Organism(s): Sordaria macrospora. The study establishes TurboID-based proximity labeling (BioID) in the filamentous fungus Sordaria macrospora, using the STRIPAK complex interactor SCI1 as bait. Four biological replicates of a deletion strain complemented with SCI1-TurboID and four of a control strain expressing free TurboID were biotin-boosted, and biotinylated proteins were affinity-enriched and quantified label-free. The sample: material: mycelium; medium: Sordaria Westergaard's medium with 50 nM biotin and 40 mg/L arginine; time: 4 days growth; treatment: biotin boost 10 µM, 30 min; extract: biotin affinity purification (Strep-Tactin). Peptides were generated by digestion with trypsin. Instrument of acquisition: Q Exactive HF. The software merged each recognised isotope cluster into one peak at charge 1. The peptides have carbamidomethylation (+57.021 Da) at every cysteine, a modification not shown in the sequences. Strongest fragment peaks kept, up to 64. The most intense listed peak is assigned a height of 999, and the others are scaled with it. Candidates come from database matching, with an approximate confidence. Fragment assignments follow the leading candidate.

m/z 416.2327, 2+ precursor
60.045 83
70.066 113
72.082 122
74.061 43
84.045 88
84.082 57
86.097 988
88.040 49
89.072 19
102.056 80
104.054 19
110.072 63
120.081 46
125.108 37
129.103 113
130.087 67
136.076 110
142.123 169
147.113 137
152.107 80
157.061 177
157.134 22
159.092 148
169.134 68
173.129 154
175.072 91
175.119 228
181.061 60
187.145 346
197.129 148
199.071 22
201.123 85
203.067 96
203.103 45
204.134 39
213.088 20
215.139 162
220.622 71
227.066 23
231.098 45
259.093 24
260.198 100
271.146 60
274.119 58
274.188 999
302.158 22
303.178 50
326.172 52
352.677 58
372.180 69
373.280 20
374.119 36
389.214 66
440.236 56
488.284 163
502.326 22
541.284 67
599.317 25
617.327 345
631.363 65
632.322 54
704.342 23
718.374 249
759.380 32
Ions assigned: V immonium = 72.08 | T immonium = 74.06 | E-H2O immonium = 84.05 | L/I immonium = 86.10 | D immonium = 88.04 | E immonium = 102.06 | y1 = 175.12 | a2 = 187.15 | b2-H2O = 197.13 | int. TE-CO = 203.10 | int. TE-H2O = 213.09 | b2 = 215.14 | int. TE = 231.10 | y2 = 274.19 | b3-H2O = 326.17 | y3 = 389.21 | y4 = 488.28 | y5-H2O = 599.32 | y5 = 617.33 | y6 = 718.37
Putative peptide: LTEVDVR (99%)
PTMs: none | Formula: C35H62N10O13 | Theoretical neutral mass: 830.4498 Da | Precursor mass error: +1.3 ppm | Bonds covered: 6 of 6 | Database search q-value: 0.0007 | Protein match: Glutathione S-transferase omega-like 2 (SMACR_01776, A0A8S9A670) | Species: Sordaria macrospora | Measured neutral mass: 830.451 Da